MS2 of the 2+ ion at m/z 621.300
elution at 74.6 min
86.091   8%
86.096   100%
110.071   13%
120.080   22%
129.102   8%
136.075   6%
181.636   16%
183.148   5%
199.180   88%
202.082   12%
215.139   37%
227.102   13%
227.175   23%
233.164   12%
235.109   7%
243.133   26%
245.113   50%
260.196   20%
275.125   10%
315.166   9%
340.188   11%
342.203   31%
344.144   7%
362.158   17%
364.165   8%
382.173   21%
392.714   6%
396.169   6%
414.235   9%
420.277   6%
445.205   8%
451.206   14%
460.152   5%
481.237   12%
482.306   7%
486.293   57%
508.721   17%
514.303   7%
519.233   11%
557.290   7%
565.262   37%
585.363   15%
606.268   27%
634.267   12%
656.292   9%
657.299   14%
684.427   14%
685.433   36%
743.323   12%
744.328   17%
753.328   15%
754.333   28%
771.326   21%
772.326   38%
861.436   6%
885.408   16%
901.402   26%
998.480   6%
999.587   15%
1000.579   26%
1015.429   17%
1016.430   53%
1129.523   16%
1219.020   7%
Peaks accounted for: 245.113: y2; 382.173: y3; 519.233: y4; 606.268: y5; 753.328: y6; 1015.429: y8; 227.175: b2; 342.203: b3; 227.102: y2-H2O; 364.165: y3-H2O; 199.180: a2; 362.158: internal SHH; 86.096: immonium L/I; 110.071: immonium H; 120.080: immonium F
First choice: ILDFFSHHPE
Probability: 0.99
Elemental formula: C59H80N14O16
Calculated monoisotopic mass: 1240.5877 Da
Share of listed intensity explained: 37%
Backbone bonds with an ion: 7 of 9
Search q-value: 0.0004
Termini: one end was not made by the enzyme
Order taken from the database: P9-E10

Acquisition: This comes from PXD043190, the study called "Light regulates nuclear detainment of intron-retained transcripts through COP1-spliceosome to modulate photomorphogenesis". The sample analysed here came from Arabidopsis thaliana. Conditions of this sample: genotype: DCS2 overexpression (YFP tag); treatment: immunoprecipitation bait DCS2 (YFP tag). The sample was digested using trypsin. Spectra were recorded on Orbitrap Fusion using HCD fragmentation.